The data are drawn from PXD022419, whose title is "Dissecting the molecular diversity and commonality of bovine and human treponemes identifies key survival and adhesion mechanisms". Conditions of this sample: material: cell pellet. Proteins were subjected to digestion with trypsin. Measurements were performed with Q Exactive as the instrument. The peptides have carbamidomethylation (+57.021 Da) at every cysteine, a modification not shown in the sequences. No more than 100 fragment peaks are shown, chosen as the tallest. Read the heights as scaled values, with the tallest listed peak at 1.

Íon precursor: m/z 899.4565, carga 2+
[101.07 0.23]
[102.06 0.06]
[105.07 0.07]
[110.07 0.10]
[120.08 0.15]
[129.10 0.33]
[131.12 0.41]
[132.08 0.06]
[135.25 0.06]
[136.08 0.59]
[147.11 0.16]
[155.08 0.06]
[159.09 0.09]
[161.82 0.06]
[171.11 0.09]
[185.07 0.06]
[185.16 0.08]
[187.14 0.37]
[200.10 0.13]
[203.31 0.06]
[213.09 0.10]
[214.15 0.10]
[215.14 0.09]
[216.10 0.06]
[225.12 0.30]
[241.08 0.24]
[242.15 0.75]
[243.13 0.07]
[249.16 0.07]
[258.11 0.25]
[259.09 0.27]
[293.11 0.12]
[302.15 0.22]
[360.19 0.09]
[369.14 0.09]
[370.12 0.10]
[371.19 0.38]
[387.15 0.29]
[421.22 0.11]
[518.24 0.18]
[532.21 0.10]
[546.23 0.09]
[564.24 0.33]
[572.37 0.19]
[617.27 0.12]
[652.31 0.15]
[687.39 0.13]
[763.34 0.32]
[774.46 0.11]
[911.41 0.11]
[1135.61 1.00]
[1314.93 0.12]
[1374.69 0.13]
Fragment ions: 101.07 (Q immonium) | 102.06 (E immonium) | 120.08 (F immonium) | 129.10 (y_1-H2O) | 136.08 (Y immonium) | 147.11 (y_1) | 214.15 (a_2) | 225.12 (b_2-NH3) | 242.15 (b_2) | 302.15 (PGF internal) | 369.14 (QEE-H2O internal) | 371.19 (b_3) | 387.15 (QEE internal) | 564.24 (PGFFD internal) | 572.37 (y_5) | 1135.61 (y_10)
Peptide candidates: {"IQEEYPGFFDAQLLK": "90%"}
Modifications: none
Calculated monoisotopic mass: 1796.8985 Da
Error: -0.0 ppm
From protein: HD domain-containing protein (HMPREF9195_01447, A0AA87TES1)
Position in protein: 143-157
Neutral mass: 1796.898 Da